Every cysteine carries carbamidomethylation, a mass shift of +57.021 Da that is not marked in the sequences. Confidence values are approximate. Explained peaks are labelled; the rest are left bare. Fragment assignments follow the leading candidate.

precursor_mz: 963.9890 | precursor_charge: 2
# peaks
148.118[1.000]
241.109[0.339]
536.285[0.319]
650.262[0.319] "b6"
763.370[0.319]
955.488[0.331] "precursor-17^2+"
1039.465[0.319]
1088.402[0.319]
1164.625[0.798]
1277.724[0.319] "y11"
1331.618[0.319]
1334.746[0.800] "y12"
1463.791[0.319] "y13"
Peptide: (me2)-FCGAEGLNNVITLSTFR
Est. probability: 0.40
Neutral mass: 1925.963 Da

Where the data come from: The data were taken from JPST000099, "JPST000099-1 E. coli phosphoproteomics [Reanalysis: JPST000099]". The sample originates from Escherichia coli. Sample details: extract: phosphopeptide enrichment. Digested with trypsin. Recorded on TripleTOF 5600.